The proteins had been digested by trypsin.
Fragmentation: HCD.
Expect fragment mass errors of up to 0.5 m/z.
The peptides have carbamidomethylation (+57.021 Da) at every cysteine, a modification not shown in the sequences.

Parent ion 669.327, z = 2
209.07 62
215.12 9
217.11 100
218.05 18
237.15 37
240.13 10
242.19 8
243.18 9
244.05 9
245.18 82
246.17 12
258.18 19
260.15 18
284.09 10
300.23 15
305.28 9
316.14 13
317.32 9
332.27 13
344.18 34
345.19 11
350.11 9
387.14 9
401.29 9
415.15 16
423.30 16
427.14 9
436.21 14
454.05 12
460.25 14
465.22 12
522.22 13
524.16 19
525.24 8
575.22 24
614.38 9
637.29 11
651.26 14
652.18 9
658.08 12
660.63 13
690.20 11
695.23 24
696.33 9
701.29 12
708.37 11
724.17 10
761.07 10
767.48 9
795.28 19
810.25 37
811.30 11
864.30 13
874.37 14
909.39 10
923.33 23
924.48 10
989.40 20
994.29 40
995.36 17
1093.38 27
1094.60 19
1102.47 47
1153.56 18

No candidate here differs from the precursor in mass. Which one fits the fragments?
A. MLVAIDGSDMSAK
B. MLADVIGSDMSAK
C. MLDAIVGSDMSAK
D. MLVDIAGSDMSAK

A
Tally of matched b and y ions: 11 for A, 8 for B, 7 for C and 8 for D.

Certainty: 0.99
Fragment matches: 217.11 = a2 | 218.05 = y2 | 245.18 = b2 | 316.14 = a3 | 344.18 = b3 | 387.14 = a4 | 415.15 = b4 | 436.21 = y4 | 695.23 = y7 | 696.33 = y7 13C | 810.25 = y8 | 811.30 = y8 13C | 874.37 = a9 | 923.33 = y9 | 924.48 = y9 13C | 994.29 = y10 | 995.36 = y10 13C | 1093.38 = y11 | 1102.47 = b11-H2O